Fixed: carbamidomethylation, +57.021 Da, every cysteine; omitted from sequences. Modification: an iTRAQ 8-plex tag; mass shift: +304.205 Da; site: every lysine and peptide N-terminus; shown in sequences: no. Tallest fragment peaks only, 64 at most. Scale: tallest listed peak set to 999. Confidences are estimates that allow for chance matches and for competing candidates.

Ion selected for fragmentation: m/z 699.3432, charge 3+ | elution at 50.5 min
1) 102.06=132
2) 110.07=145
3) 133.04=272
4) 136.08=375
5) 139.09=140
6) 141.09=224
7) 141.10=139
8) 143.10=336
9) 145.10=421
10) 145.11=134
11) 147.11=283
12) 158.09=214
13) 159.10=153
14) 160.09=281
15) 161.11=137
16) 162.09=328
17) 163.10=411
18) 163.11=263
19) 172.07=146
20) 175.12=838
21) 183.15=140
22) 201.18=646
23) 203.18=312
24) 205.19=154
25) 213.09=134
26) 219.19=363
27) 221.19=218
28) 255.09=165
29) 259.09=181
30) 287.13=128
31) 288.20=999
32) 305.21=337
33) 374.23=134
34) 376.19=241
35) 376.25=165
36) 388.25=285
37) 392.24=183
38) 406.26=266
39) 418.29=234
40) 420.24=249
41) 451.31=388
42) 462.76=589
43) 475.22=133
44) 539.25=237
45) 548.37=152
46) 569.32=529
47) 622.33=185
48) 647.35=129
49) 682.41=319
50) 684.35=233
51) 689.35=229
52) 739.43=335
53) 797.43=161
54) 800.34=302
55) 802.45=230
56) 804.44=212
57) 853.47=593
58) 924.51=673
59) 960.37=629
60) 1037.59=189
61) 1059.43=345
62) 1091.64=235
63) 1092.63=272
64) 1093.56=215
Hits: {"TYLGNALVCTCYGGSR": "almost certain, 99%"}
Molecular formula: C82[13C]7H142N25[15N]O28S2
Calculated monoisotopic mass: 2095.0133 Da
Bond coverage: 13 of 15
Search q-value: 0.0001
From protein: Fibronectin (FN1, P02751)
Taxon: Homo sapiens
Neutral mass: 2095.008 Da
Fragment annotation:
y1: 175.12
b6: 924.51
y8: 960.37
b5: 853.47
b2: 569.32
immonium Y: 136.08
y9: 1059.43
intact tag: 305.21
b4: 739.43
b3: 682.41
y7: 800.34
y3^2+: 160.09
immonium C(cam): 133.04
b1: 406.26
y4: 376.19
y5: 539.25
y1-17: 158.09
b7: 1037.59

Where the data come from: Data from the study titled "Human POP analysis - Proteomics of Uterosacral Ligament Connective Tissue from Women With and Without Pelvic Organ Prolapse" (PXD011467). Biological source: Homo sapiens. Experimental condition: material: uterosacral ligament connective tissue. The enzyme used for digestion was trypsin. Mass spectrometer used: Q Exactive.